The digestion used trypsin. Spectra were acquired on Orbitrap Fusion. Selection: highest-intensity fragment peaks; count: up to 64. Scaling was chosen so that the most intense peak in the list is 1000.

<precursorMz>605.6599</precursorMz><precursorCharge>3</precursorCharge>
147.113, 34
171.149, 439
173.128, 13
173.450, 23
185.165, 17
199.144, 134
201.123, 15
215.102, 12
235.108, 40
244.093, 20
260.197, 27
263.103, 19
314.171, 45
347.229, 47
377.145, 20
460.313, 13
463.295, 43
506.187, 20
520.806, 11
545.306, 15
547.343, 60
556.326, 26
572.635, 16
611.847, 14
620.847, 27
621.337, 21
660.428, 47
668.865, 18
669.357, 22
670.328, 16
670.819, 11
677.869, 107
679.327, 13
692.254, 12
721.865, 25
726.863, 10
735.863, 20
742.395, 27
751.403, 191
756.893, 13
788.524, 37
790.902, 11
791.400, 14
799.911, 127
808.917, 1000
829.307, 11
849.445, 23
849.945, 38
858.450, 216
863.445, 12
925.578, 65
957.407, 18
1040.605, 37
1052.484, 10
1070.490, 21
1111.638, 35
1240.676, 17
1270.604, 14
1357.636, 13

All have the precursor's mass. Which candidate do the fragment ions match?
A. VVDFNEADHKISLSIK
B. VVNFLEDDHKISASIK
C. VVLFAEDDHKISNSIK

A, namely VVDFNEADHKISLSIK. b and y ions matched to peaks: 20 for A, 6 for B and 6 for C.

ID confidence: 99%
Annotation:
* 147.113 = y1
* 171.149 = a2
* 173.128 = internal IS-CO
* 199.144 = b2
* 201.123 = internal IS
* 215.102 = internal VD
* 235.108 = internal DF-CO
* 244.093 = internal NE
* 260.197 = y2
* 263.103 = internal DF
* 314.171 = b3
* 347.229 = y3
* 377.145 = internal DFN
* 460.313 = y4
* 463.295 = y8++
* 506.187 = internal DFNE
* 520.806 = y9++
* 547.343 = y5
* 556.326 = y10++
* 572.635 = y15+++
* 611.847 = y11-H2O++
* 620.847 = y11++
* 660.428 = y6
* 668.865 = y12-H2O++
* 669.357 = y12-NH3++
* 677.869 = y12++
* 742.395 = y13-H2O++
* 751.403 = y13++
* 788.524 = y7
* 799.911 = y14-H2O++
* 808.917 = y14++
* 849.445 = y15-H2O++
* 849.945 = y15-NH3++
* 858.450 = y15++
* 925.578 = y8
* 1040.605 = y9
* 1111.638 = y10